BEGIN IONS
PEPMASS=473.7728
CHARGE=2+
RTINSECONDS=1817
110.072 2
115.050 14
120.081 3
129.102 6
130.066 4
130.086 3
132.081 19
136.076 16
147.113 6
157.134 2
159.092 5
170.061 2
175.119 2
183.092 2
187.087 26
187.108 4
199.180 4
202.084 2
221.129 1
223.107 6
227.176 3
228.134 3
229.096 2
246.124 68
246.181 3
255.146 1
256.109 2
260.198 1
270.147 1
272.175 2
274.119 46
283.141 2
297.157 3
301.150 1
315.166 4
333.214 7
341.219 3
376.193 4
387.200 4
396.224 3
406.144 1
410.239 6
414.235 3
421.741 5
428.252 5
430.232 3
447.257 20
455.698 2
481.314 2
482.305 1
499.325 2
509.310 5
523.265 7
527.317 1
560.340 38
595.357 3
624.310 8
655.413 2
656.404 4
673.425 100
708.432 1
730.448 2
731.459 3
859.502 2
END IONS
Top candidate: SWLINSVK (prob. 99%)
PTMs: none; Molecular formula: C44H71N11O12; Bond coverage: 7 of 7; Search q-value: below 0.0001; Protein match: Trans-hexaprenyltranstransferase (Celly_1997, F0RDQ8); Position in protein: 254-261; Taxon: Cellulophaga lytica; Neutral mass: 945.531 Da
Explained peaks: 147.113 (y1), 246.181 (y2), 333.214 (y3), 447.257 (y4), 560.340 (y5), 673.425 (y6), 859.502 (y7), 274.119 (b2), 387.200 (b3), 129.102 (y1-H2O), 130.086 (y1-NH3), 430.232 (y4-NH3), 655.413 (y6-H2O), 656.404 (y6-NH3), 421.741 (y7-NH3²⁺), 256.109 (b2-H2O), 246.124 (a2), 187.108 (SV internal), 199.180 (LI-CO internal), 202.084 (NS internal), 227.176 (LI internal), 228.134 (IN internal), 283.141 (NSV-H2O internal), 297.157 (INS-H2O internal), 301.150 (NSV internal), 315.166 (INS internal), 341.219 (LIN internal), 414.235 (INSV internal), 428.252 (LINS internal), 159.092 (W immonium)

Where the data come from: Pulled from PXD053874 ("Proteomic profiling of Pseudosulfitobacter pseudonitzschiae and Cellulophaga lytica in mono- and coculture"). Species listed for the study: Cellulophaga lytica and Pseudosulfitobacter pseudonitzschiae. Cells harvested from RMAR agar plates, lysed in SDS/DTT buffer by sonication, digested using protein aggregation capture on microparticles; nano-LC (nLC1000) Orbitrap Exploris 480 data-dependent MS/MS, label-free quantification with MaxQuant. Sample details: material: cells from agar colonies; medium: RMAR agar (1.2% agar). The proteins were cleaved with trypsin. The instrument in this experiment was Orbitrap Exploris 480; ions were fragmented by HCD.